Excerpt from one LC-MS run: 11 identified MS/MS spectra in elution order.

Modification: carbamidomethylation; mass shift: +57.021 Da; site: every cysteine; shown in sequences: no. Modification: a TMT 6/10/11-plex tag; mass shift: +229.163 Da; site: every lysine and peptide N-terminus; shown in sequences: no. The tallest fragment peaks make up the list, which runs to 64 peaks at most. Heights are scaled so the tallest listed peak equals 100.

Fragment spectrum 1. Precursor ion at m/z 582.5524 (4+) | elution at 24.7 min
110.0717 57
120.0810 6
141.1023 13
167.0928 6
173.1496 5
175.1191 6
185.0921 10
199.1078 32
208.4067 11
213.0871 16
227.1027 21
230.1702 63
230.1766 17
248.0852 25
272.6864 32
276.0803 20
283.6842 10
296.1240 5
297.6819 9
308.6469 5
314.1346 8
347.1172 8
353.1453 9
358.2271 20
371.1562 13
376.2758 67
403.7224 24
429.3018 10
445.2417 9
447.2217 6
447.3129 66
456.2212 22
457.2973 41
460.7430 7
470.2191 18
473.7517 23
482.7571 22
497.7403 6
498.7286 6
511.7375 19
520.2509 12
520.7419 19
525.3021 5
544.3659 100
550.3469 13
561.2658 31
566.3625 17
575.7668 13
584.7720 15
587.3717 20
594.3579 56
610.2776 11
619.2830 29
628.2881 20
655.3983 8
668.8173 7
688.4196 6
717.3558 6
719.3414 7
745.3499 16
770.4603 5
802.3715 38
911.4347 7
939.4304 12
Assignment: GCNPSGHTQSVTTPEPAK with an M+1 precursor
Assignment confidence: confident
Other contenders: none
Theoretical neutral mass: 2325.1789 Da | Backbone bonds with an ion: 12 of 17 | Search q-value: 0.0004 | Taxon: Homo sapiens | Order taken from the database: G1-C2, P4-S5, V11-T13, P14-E15
Ion assignments: 376.2758 y1, 447.3129 y2, 544.3659 y3, 272.6864 y3++, 770.4603 y5, 447.2217 b2, 561.2658 b3, 745.3499 b5, 802.3715 b6, 939.4304 b7, 470.2191 b7++, 520.7419 b8++, 584.7720 b9++, 628.2881 b10++, 429.3018 y2-H2O, 655.3983 y4-H2O, 511.7375 b8-H2O++, 575.7668 b9-H2O++, 619.2830 b10-H2O++, 668.8173 b11-H2O++, 719.3414 b12-H2O++, 717.3558 a5, 911.4347 a7, 185.0921 internal PS, 199.1078 internal TP, 227.1027 internal PE, 110.0717 immonium H, 230.1702 whole tag

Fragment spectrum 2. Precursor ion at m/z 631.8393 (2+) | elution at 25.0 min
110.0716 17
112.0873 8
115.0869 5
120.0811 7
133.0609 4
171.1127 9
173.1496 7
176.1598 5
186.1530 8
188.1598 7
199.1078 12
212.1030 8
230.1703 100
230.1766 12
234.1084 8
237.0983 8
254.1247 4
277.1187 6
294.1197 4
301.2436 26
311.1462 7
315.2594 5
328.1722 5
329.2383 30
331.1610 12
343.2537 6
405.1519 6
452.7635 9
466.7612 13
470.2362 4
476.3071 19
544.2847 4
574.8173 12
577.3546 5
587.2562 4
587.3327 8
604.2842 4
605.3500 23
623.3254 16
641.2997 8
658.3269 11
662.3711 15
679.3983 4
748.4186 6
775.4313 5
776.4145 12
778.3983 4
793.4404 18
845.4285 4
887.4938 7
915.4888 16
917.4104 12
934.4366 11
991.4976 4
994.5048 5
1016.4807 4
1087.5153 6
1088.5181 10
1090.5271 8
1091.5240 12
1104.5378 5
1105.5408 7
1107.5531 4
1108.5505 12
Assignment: VFEGNRPTN
Assignment confidence: confident
Other contenders: none
Theoretical neutral mass: 1261.6618 Da | Backbone bonds with an ion: 8 of 8 | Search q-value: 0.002 | Taxon: Homo sapiens | Order taken from the database: none
Ion assignments: 133.0609 y1, 234.1084 y2, 331.1610 y3, 658.3269 y6, 934.4366 y8, 329.2383 b1, 476.3071 b2, 605.3500 b3, 662.3711 b4, 776.4145 b5, 466.7612 b6++, 470.2362 y4-NH3, 641.2997 y6-NH3, 917.4104 y8-NH3, 915.4888 b6-NH3, 301.2436 a1, 577.3546 a3, 748.4186 a5, 623.3254 precursor-NH3++, 328.1722 internal GNR, 112.0873 immonium R-NH3, 120.0811 immonium F, 230.1703 whole tag

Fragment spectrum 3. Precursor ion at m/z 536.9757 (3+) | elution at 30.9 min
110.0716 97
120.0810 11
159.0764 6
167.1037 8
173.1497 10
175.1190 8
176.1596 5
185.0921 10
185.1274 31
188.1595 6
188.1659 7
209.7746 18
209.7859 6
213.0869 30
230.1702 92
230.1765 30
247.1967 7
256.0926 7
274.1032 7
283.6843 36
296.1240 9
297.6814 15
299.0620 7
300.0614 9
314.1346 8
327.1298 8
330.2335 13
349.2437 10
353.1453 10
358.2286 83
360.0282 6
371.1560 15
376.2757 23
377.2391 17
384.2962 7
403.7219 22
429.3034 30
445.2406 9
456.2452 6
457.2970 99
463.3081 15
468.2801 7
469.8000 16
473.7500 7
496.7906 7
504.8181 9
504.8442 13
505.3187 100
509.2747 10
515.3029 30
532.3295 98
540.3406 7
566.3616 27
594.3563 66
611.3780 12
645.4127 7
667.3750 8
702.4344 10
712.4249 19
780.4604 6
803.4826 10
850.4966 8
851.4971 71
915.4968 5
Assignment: QVHPDTGIS[-18.0106]SK
Assignment confidence: fairly confident
Other contenders: none
Theoretical neutral mass: 1607.9037 Da | Backbone bonds with an ion: 9 of 10 | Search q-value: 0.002 | Order taken from the database: P4-D5
Ion assignments: 376.2757 y1, 463.3081 y2, 532.3295 y3, 645.4127 y4, 702.4344 y5, 803.4826 y6, 358.2286 b1, 457.2970 b2, 594.3563 b3, 297.6814 b3++, 403.7219 b5++, 515.3029 y3-NH3, 445.2406 b6-H2O++, 473.7500 b7-H2O++, 330.2335 a1, 429.3034 a2, 566.3616 a3, 159.0764 internal TG, 185.0921 internal PD-CO, 213.0869 internal PD, 256.0926 internal DTG-H2O, 274.1032 internal DTG, 296.1240 internal PDT-H2O, 314.1346 internal PDT, 371.1560 internal PDTG, 110.0716 immonium H, 230.1702 whole tag

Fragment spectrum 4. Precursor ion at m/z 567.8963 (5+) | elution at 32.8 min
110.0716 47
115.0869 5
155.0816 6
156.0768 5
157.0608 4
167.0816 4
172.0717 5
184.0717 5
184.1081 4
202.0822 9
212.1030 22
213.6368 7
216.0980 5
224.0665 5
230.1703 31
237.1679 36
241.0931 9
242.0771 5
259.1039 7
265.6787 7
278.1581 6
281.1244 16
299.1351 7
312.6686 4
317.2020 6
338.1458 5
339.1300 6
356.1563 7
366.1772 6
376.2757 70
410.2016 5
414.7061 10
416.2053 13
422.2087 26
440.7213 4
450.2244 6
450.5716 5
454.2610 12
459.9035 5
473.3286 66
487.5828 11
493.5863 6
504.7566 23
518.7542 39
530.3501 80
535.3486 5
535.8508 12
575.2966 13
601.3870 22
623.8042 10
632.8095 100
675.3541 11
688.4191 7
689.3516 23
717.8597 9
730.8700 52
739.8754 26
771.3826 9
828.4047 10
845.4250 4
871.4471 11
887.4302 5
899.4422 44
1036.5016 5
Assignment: SHTSEGAHLDITPNSGAAGNSAGPK with an M+1 precursor
Assignment confidence: confident
Other contenders: none
Theoretical neutral mass: 2833.4360 Da | Backbone bonds with an ion: 17 of 24 | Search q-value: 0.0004 | Taxon: Homo sapiens | Order taken from the database: S4-E5, P13-N14, S15-N20
Ion assignments: 376.2757 y1, 473.3286 y2, 237.1679 y2++, 530.3501 y3, 265.6787 y3++, 601.3870 y4, 688.4191 y5, 317.2020 b1, 454.2610 b2, 278.1581 b3++, 771.3826 b5, 828.4047 b6, 414.7061 b6++, 899.4422 b7, 450.2244 b7++, 1036.5016 b8, 518.7542 b8++, 575.2966 b9++, 632.8095 b10++, 422.2087 b10+++, 689.3516 b11++, 459.9035 b11+++, 739.8754 b12++, 493.5863 b12+++, 845.4250 b14++, 312.6686 b4-H2O++, 623.8042 b10-H2O++, 730.8700 b12-H2O++, 871.4471 a7, 155.0816 internal GP, 172.0717 internal GN, 184.0717 internal NS-H2O, 184.1081 internal PN-CO, 202.0822 internal NS, 212.1030 internal PN, 216.0980 internal SGA, 241.0931 internal NSG-H2O, 259.1039 internal NSG, 281.1244 internal PNS-H2O, 299.1351 internal PNS, 356.1563 internal PNSG, 366.1772 internal HLD, 110.0716 immonium H, 230.1703 whole tag

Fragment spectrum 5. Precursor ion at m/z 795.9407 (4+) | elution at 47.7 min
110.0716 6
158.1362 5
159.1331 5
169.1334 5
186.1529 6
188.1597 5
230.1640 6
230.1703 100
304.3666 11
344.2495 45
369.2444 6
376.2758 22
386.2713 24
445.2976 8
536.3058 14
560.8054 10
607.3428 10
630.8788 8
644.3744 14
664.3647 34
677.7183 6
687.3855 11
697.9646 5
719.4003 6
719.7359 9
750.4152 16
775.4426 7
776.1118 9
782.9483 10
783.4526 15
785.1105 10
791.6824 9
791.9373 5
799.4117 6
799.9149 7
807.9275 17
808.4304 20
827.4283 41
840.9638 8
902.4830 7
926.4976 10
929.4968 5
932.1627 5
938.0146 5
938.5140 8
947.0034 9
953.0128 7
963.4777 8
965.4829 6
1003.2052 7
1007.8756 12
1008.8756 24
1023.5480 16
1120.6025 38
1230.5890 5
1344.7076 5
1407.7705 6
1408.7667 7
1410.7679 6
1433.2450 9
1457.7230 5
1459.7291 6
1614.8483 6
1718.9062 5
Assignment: RPMGQMKPDDSKPPVYGACK with an M+2 precursor
Assignment confidence: confident
Other contenders: none
Theoretical neutral mass: 3177.7272 Da | Backbone bonds with an ion: 12 of 19 | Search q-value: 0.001 | Taxon: Homo sapiens | Order taken from the database: P2-K7, P8-D9, S11-K12
Ion assignments: 376.2758 y1, 536.3058 y2, 607.3428 y3, 664.3647 y4, 827.4283 y5, 926.4976 y6, 1023.5480 y7, 1120.6025 y8, 560.8054 y8++, 782.9483 y10++, 386.2713 b1, 644.3744 b7++, 750.4152 b9++, 1614.8483 b10, 807.9275 b10++, 719.4003 b13+++, 799.4117 b10-NH3++, 902.4830 internal PMGQMK, 230.1703 whole tag, 719.7359 b13+++ M+1, 783.4526 y10++ M+1, 799.9149 b10-NH3++ M+1, 808.4304 b10++ M+1

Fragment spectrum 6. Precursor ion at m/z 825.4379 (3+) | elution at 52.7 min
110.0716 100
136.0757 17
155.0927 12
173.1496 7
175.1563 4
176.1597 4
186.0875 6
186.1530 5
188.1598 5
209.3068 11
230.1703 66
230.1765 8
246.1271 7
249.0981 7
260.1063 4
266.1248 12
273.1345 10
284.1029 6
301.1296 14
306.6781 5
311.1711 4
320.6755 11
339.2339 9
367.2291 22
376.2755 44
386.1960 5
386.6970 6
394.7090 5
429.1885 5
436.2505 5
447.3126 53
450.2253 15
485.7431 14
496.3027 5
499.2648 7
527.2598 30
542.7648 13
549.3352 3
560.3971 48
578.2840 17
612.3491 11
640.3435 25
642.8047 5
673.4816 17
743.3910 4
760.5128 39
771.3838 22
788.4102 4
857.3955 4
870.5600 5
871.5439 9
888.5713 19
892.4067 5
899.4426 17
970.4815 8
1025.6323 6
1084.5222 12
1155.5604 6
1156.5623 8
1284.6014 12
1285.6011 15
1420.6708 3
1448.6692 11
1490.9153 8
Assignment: HCIMQANAEYHQSILAK with an M+2 precursor
Assignment confidence: confident
Other contenders: none
Theoretical neutral mass: 2471.2819 Da | Backbone bonds with an ion: 16 of 16 | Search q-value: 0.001 | Taxon: Homo sapiens | Order taken from the database: none
Ion assignments: 376.2755 y1, 447.3126 y2, 560.3971 y3, 673.4816 y4, 760.5128 y5, 888.5713 y6, 1025.6323 y7, 367.2291 b1, 527.2598 b2, 640.3435 b3, 320.6755 b3++, 771.3838 b4, 386.1960 b4++, 899.4426 b5, 450.2253 b5++, 970.4815 b6, 485.7431 b6++, 1084.5222 b7, 542.7648 b7++, 1155.5604 b8, 578.2840 b8++, 1284.6014 b9, 642.8047 b9++, 870.5600 y6-H2O, 871.5439 y6-NH3, 743.3910 y11-NH3++, 339.2339 a1, 499.2648 a2, 612.3491 a3, 186.0875 internal AN, 260.1063 internal MQ, 266.1248 internal HQ, 273.1345 internal YH-CO, 301.1296 internal YH, 429.1885 internal YHQ, 110.0716 immonium H, 136.0757 immonium Y, 230.1703 whole tag, 386.6970 b4++ M+1, 1156.5623 b8 M+1, 1285.6011 b9 M+1

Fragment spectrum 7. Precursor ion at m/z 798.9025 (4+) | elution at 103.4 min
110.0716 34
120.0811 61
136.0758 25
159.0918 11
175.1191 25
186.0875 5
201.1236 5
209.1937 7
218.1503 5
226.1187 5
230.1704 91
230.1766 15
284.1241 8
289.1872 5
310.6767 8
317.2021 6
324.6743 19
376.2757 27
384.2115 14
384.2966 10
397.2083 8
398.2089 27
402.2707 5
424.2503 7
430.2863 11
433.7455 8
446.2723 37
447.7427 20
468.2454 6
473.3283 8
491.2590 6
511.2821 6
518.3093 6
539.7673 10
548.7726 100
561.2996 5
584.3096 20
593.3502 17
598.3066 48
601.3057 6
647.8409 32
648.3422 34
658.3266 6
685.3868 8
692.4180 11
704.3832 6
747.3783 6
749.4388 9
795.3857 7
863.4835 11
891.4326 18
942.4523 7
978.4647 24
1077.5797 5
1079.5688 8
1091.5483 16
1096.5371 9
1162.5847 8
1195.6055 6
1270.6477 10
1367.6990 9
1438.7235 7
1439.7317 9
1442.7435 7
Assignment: GHSHFVSDVVISSDGQFALSGSWDGTLR with an M+2 precursor
Assignment confidence: confident
Other contenders: none
Theoretical neutral mass: 3189.5682 Da | Backbone bonds with an ion: 18 of 27 | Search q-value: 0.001 | Taxon: Homo sapiens | Order taken from the database: G1-H2, S12-F17, G21-S22, G25-L27
Ion assignments: 175.1191 y1, 446.2723 y4, 561.2996 y5, 747.3783 y6, 891.4326 y8, 978.4647 y9, 1091.5483 y10, 1162.5847 y11, 424.2503 b2, 511.2821 b3, 648.3422 b4, 324.6743 b4++, 398.2089 b5++, 447.7427 b6++, 491.2590 b7++, 1096.5371 b8, 548.7726 b8++, 1195.6055 b9, 598.3066 b9++, 647.8409 b10++, 704.3832 b11++, 539.7673 b8-H2O++, 186.0875 internal GQ, 201.1236 internal IS, 110.0716 immonium H, 120.0811 immonium F, 159.0918 immonium W, 230.1704 whole tag

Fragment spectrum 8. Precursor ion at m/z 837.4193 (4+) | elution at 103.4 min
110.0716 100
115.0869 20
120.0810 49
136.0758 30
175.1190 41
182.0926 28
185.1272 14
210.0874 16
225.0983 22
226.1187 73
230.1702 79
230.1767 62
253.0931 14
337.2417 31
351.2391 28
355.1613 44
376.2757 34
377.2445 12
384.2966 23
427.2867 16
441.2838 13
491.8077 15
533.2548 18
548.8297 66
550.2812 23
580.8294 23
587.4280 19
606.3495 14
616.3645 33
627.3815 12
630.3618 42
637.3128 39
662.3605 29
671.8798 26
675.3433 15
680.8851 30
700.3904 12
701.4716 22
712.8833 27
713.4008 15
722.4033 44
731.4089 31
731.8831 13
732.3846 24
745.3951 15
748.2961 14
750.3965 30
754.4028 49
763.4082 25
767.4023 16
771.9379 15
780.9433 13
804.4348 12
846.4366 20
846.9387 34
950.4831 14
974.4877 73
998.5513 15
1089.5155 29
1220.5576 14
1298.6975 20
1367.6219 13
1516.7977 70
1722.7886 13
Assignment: KNPM[+15.9949]TNYTTVPQEFMDHSISPFMR with an M+1 precursor
Assignment confidence: confident
Other contenders: none
Theoretical neutral mass: 3344.6398 Da | Backbone bonds with an ion: 14 of 23 | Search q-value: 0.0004 | Taxon: Homo sapiens | Order taken from the database: P3-N6, V10-E13, H17-S18, P21-M23
Ion assignments: 175.1190 y1, 550.2812 y4, 637.3128 y5, 750.3965 y6, 974.4877 y8, 1089.5155 y9, 1220.5576 y10, 1367.6219 y11, 587.4280 b1, 701.4716 b2, 351.2391 b2++, 580.8294 b6++, 662.3605 b7++, 712.8833 b8++, 763.4082 b9++, 533.2548 y4-NH3, 732.3846 y6-H2O, 754.4028 b9-H2O++, 804.4348 b10-NH3++, 355.1613 internal PQE, 748.2961 internal PQEFMD, 110.0716 immonium H, 120.0810 immonium F, 136.0758 immonium Y, 230.1702 whole tag

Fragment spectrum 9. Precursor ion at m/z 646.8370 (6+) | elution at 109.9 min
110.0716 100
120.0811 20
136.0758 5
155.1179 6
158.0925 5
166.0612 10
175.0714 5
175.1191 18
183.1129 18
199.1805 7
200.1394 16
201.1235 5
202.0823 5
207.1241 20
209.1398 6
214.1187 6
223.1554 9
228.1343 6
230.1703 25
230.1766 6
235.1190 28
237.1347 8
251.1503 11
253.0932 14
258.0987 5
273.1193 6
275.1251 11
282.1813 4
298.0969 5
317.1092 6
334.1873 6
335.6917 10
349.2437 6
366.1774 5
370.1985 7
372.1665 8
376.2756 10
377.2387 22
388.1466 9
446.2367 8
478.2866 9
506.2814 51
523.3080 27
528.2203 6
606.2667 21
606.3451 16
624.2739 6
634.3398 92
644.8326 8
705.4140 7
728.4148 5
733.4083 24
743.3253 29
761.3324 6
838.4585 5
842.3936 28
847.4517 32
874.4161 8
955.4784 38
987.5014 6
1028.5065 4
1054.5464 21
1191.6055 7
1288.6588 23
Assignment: FEQVNLLDSNAVHHIIHDFQPHVIVHCAAER with an M+1 precursor
Assignment confidence: fairly confident
Other contenders: none
Theoretical neutral mass: 3873.9688 Da | Backbone bonds with an ion: 14 of 30 | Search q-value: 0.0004 | Taxon: Homo sapiens | Order taken from the database: L6-Q20, A28-E30
Ion assignments: 175.1191 y1, 446.2367 y4, 606.2667 y5, 743.3253 y6, 372.1665 y6++, 842.3936 y7, 955.4784 y8, 1054.5464 y9, 1191.6055 y10, 1288.6588 y11, 644.8326 y11++, 377.2387 b1, 506.2814 b2, 634.3398 b3, 733.4083 b4, 847.4517 b5, 158.0925 y1-NH3, 349.2437 a1, 478.2866 a2, 606.3451 a3, 705.4140 a4, 200.1394 internal QV-CO, 202.0823 internal SN, 207.1241 internal PH-CO, 209.1398 internal VH-CO, 214.1187 internal VN, 223.1554 internal HI-CO, 228.1343 internal QV, 235.1190 internal PH, 237.1347 internal VH, 251.1503 internal HI, 253.0932 internal HD, 273.1193 internal SNA, 275.1251 internal HH, 298.0969 internal HC, 317.1092 internal DSN, 334.1873 internal PHV, 366.1774 internal IHD, 388.1466 internal DSNA, 528.2203 internal HDFQ, 110.0716 immonium H, 120.0811 immonium F, 230.1703 whole tag

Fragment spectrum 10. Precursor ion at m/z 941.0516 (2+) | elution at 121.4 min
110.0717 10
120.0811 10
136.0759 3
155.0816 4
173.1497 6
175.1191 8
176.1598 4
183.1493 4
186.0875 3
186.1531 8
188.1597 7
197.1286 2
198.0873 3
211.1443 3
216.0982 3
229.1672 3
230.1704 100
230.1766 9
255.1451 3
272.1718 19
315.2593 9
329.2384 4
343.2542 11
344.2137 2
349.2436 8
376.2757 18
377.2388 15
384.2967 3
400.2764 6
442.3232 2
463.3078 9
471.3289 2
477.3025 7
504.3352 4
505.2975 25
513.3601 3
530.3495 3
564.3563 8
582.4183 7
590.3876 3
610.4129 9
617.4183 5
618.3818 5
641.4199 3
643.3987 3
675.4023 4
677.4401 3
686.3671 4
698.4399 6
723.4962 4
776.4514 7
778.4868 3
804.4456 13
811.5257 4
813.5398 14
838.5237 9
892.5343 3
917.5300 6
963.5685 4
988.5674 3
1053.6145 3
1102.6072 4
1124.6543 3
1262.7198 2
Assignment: FQIGELANTLTSK with an M+1 precursor
Assignment confidence: confident
Other contenders: none
Theoretical neutral mass: 1879.0821 Da | Backbone bonds with an ion: 12 of 12 | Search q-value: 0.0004 | Taxon: Homo sapiens | Order taken from the database: none
Ion assignments: 376.2757 y1, 463.3078 y2, 564.3563 y3, 677.4401 y4, 778.4868 y5, 892.5343 y6, 963.5685 y7, 1262.7198 y10, 377.2388 b1, 505.2975 b2, 618.3818 b3, 675.4023 b4, 804.4456 b5, 917.5300 b6, 988.5674 b7, 1102.6072 b8, 349.2436 a1, 477.3025 a2, 590.3876 a3, 776.4514 a5, 120.0811 immonium F, 230.1704 whole tag

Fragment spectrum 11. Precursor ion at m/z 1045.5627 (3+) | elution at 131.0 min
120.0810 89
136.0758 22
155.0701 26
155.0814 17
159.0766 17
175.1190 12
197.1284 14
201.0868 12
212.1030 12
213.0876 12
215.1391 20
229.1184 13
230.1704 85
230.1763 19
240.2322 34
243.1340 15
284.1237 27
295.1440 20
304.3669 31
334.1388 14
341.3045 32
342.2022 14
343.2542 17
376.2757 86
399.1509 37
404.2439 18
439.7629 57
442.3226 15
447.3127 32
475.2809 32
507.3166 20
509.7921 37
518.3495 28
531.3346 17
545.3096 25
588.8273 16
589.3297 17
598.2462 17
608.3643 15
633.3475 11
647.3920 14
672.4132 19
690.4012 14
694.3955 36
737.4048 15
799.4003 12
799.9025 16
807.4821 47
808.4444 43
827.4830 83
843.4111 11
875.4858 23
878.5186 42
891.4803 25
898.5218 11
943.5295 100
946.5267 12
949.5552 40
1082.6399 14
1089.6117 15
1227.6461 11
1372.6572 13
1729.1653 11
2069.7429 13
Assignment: TSLYLAASASAEFFADIALAPM[+15.9949]EAAK with an M+1 precursor
Assignment confidence: fairly confident
Other contenders: none
Theoretical neutral mass: 3132.6459 Da | Backbone bonds with an ion: 10 of 25 | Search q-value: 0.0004 | Taxon: Homo sapiens | Order taken from the database: T1-L3, S8-A20, P21-M22
Ion assignments: 376.2757 y1, 447.3127 y2, 518.3495 y3, 647.3920 y4, 891.4803 y6, 531.3346 b3, 694.3955 b4, 807.4821 b5, 878.5186 b6, 949.5552 b7, 827.4830 y6-CH4SO, 898.5218 y7-CH4SO, 1082.6399 y9-CH4SO, 1089.6117 b9-H2O, 334.1388 internal FAD, 120.0810 immonium F, 136.0758 immonium Y, 230.1704 whole tag

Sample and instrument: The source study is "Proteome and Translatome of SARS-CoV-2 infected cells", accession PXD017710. Sampled organism(s): Homo sapiens. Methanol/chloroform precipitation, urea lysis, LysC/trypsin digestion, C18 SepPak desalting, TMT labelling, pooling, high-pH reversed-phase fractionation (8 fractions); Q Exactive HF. Sample details: run type: fraction series; material: cells; fraction: 7. The peptides come from proteins digested with trypsin. Fragmentation by HCD; spectra measured on Q Exactive HF.